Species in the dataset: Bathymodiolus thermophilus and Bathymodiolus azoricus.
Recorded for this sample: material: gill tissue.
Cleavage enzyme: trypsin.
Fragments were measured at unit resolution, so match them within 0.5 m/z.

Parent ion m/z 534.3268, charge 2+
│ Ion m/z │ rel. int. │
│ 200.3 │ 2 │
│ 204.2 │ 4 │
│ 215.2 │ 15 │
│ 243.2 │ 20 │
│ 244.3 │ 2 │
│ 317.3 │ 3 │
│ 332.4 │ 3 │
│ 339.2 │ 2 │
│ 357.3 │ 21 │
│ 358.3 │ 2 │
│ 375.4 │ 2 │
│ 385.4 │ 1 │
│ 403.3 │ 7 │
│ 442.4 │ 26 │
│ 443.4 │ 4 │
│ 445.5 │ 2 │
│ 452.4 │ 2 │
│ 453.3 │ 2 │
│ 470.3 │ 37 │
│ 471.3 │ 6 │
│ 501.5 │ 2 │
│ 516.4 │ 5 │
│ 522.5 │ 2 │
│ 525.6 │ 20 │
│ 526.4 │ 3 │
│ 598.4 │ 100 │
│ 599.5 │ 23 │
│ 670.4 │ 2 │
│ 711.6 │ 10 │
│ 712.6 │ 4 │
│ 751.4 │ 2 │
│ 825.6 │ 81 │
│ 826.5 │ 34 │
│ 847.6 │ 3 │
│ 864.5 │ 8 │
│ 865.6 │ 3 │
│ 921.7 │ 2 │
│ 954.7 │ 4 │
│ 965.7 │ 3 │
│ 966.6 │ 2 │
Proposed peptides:
1) LENIPALLGK [99%]
Modifications: none
Calculated mass: 1066.6386 Da
Intensity explained: 91%
Cleavages seen: 6 of 9
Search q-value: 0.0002
Identified fragments: 204.2 [y2] | 215.2 [a2] | 243.2 [b2] | 317.3 [y3] | 339.2 [b3-H2O] | 357.3 [b3] | 358.3 [b3 13C] | 442.4 [a4] | 453.3 [b4-NH3] | 470.3 [b4] | 471.3 [b4 13C] | 525.6 [prec-H2O++] | 598.4 [y6] | 599.5 [y6 13C] | 711.6 [y7] | 712.6 [y7 13C] | 751.4 [b7] | 825.6 [y8] | 826.5 [y8 13C] | 847.6 [b8-NH3] | 864.5 [b8] | 865.6 [b8 13C] | 954.7 [y9]